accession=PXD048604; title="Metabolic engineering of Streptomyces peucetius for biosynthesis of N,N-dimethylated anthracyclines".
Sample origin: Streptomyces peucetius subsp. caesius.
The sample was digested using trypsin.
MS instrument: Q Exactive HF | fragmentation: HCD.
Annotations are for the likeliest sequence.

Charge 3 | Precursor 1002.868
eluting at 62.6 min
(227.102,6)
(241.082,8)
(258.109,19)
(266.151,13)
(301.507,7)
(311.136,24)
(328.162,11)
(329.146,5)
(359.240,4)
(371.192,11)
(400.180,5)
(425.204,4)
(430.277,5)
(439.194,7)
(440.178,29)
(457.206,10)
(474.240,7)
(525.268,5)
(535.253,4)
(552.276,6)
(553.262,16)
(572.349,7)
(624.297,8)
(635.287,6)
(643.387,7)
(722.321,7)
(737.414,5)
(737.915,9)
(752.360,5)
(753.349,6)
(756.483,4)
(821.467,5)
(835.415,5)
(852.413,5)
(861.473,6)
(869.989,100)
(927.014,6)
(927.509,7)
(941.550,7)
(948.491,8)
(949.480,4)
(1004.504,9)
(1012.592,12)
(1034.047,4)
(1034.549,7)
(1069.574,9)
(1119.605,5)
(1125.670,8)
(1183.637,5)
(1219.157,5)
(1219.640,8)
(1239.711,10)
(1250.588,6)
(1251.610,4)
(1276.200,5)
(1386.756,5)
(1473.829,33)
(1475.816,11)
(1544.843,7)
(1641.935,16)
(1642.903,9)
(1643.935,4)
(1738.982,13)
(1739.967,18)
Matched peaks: {"y3": 359.240, "y4": 430.277, "y6": 572.349, "y7": 643.387, "y8": 756.483, "y10": 941.550, "y11": 1012.592, "y12": 1125.670, "y13": 1239.711, "y15": 1473.829, "y15²⁺": 737.414, "y16": 1544.843, "y17": 1641.935, "y17²⁺": 821.467, "y18": 1738.982, "y18²⁺": 869.989, "y19²⁺": 927.014, "y21²⁺": 1034.047, "y22²⁺": 1069.574, "y24²⁺": 1183.637, "y25²⁺": 1219.157, "b3": 328.162, "b4": 457.206, "y18-NH3²⁺": 861.473, "b3-NH3": 311.136, "b4-H2O": 439.194, "b4-NH3": 440.178, "b5-H2O": 552.276, "b5-NH3": 553.262, "b6-NH3": 624.297, "b7-H2O": 752.360, "b7-NH3": 753.349, "b8-NH3": 852.413, "b12-H2O": 1250.588, "b12-NH3": 1251.610, "int. QE": 258.109, "int. PPA": 266.151, "int. AQE": 329.146, "int. QEL": 371.192, "int. ADVN": 400.180, "y19²⁺ M+1": 927.509, "y21²⁺ M+1": 1034.549}
Peptide call: QAQELAEVADVNPPAPHNIANALAAAALAR (confidence 99%)
Modifications: none
Calculated mass: 3005.5683 Da
Share of listed intensity explained: 76%
Cleavages seen: 20 of 29
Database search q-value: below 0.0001